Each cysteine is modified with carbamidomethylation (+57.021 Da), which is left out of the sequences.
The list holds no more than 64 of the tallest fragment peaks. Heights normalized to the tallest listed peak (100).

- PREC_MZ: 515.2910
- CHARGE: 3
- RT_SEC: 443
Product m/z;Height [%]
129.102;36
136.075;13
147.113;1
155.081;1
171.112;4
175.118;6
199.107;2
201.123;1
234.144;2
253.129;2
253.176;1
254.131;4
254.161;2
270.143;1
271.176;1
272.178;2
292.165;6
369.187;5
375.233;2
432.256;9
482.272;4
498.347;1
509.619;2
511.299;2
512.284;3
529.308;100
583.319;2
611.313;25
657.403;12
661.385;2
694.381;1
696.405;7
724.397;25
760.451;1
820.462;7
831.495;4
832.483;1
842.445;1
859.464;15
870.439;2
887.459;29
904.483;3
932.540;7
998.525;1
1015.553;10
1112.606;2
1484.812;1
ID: RPDLEIYKPGLSR
Estimated probability: 99%
Next best: none found
Mods: none
Chemical formula: C69H114N20O20
Error: -0.4 ppm
Cleavages seen: 11 of 12
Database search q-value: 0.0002
Observed mass: 1542.851 Da
Residues whose order the peaks leave open: L11-S12
Interpreted peaks: 136.075 is Imm-Y; 155.081 is int(PG); 171.112 is int(GL); 175.118 is y1; 201.123 is int(LS); 254.161 is b2; 292.165 is int(YK); 369.187 is b3; 375.233 is y3; 432.256 is y4; 482.272 is b4; 509.619 is parent-NH3³⁺; 511.299 is y5-H2O; 512.284 is y5-NH3; 529.308 is y5; 583.319 is a5; 611.313 is b5; 657.403 is y6; 694.381 is y12²⁺; 696.405 is a6; 724.397 is b6; 820.462 is y7; 859.464 is a7; 870.439 is b7-NH3; 887.459 is b7; 998.525 is b8-NH3; 1015.553 is b8; 1112.606 is b9

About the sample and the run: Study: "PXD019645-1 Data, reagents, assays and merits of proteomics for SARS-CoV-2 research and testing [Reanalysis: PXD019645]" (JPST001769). The protein sample was treated with trypsin for digestion. Acquisition instrument: Orbitrap Fusion Lumos.